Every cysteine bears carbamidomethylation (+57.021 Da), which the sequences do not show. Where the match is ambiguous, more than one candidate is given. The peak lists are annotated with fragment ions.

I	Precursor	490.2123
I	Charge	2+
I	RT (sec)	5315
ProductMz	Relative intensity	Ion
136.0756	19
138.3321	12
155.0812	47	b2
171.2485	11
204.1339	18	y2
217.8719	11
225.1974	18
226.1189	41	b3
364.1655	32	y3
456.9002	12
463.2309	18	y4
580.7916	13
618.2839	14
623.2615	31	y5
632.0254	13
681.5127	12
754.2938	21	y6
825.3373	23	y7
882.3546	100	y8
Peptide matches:
#1 PGAMCVCGK, 0.99
Molecular formula: C38H66N12O12S3
Theoretical neutral mass: 978.4085 Da
Matched intensity: 71%
Bonds covered: 7 of 8
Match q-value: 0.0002
Source protein: Bifunctional glutamate/proline--tRNA ligase (Eprs1, Q8CGC7)
Residues: 1491-1499
Measured neutral mass: 978.410 Da
Specificity: one end was not made by the enzyme
Order not fixed by the main ion series: G8-K9

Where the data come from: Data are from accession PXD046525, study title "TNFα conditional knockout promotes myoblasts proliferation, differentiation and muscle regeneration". The sample analysed here came from Mus musculus. The sample: material: primary myoblasts; genotype: floxed control (Tnf flox); time: 2 days differentiation; extract: cytoplasmic protein fraction. The digesting enzyme was trypsin. MS2 spectra: HCD, acquired on Orbitrap Exploris 480.